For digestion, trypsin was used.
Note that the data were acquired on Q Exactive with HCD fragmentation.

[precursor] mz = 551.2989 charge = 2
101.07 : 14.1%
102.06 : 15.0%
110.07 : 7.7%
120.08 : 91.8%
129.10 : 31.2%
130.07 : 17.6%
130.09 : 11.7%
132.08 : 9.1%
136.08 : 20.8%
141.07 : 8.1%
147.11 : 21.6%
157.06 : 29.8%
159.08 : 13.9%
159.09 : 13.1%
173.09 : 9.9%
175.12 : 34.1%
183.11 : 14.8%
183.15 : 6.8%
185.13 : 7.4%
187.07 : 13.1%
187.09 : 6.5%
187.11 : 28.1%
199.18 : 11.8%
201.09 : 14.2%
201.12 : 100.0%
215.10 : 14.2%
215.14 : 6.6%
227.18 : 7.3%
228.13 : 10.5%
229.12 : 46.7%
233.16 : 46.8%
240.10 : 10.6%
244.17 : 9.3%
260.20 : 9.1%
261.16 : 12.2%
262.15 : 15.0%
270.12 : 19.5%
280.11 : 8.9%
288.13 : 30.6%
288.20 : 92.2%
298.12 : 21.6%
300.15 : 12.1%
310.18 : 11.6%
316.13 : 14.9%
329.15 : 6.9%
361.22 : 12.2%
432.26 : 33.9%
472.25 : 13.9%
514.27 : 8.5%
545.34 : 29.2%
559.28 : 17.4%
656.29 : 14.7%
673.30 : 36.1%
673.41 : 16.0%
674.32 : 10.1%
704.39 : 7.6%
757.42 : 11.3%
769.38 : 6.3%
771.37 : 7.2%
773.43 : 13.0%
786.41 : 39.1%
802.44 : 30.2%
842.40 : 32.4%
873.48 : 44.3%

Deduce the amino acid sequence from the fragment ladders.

The precursor's neutral mass is 1100.583 Da, given m/z 551.2989 and charge 2+.

y series, read from the C-terminus, beginning at water plus a proton (19.018):
y1 175.12: +156.10 = R
y2 262.15: +87.03 = S
y3 361.22: +99.07 = V
y4 432.26: +71.04 = A
y5 545.34: +113.08 = L/I
y7 802.44: +257.10 = a gap (could be A + W, or E + Q, in either order)
y8 873.48: +71.04 = A
Beyond the last y ion, up to the whole peptide (MH+): 228.11 = a gap (could be D + L/I, or E + V, or M + P, in either order)

Reading the b ions from the N-terminus, with a proton (1.007) as the start:
b2 229.12: +228.11 = a gap (could be D + L/I, or E + V, or M + P, in either order)
b3 300.15: +71.03 = A

That gives <228.11>A<257.10>LAVSR; these steps do not settle the rest. I and L are not distinguished.

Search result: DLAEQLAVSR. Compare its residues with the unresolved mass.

228.11 = DL (calculated 228.111)
257.10 = EQ (calculated 257.101)
Its calculated mass is 1100.583 Da, and the precursor gives 1100.583.

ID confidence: 99%
Peaks accounted for:
  101.07 imm(Q)
  102.06 imm(E)
  175.12 y1
  201.12 a2
  229.12 b2
  262.15 y2
  300.15 b3
  329.15 int(AEQ)
  361.22 y3
  432.26 y4
  545.34 y5
  802.44 y7
  873.48 y8